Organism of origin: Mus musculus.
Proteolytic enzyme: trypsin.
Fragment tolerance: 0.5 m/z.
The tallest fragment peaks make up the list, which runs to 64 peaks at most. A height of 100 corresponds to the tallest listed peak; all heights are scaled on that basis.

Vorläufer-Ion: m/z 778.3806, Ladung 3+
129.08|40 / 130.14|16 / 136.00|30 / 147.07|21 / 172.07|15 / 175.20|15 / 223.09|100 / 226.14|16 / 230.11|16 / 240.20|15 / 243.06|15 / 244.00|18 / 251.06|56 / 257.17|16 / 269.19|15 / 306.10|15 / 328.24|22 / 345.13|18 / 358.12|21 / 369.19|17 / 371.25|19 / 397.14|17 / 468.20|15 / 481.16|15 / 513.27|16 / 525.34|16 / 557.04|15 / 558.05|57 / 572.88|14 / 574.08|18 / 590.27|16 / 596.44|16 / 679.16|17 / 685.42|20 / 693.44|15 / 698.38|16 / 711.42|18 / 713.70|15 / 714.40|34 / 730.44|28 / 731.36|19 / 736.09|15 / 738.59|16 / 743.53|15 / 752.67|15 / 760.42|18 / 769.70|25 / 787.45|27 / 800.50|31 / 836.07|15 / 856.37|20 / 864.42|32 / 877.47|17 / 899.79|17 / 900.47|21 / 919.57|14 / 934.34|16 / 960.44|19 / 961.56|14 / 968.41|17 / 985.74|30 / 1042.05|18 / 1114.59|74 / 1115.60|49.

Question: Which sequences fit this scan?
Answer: SYLGGGAGAAGGGGADPGNKKWEQK
Confidence: confident

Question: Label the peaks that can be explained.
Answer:
| m/z | ion |
|---|---|
| 129.08 | y1-H2O+ |
| 136.00 | imm. Y |
| 147.07 | y1+ |
| 223.09 | a2+ |
| 251.06 | b2+ |
| 257.17 | y2-H2O+ |
| 558.05 | y9++ or y17+++ |
| 590.27 | y4+ |
| 800.50 | y16++ |
| 836.07 | y17++ |
| 864.42 | y18++ |
| 899.79 | y19++ |
| 919.57 | b12+ or y20-H2O++ |
| 960.44 | y7+ |
| 961.56 | y7+ isotope |
| 985.74 | y22++ |
| 1042.05 | y23++ |
| 1114.59 | y9+ |
| 1115.60 | y9+ isotope |

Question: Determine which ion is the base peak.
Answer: What appears at m/z 223.09 is a2+, namely the first 2 residues (SY), charge 1+, minus CO.

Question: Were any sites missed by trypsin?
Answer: The missed-cleavage count is 2, with no cut after K20 and K21.

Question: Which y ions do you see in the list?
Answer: y1, y4, y7, y9, y16, y17, y18, y19, y22 and y23.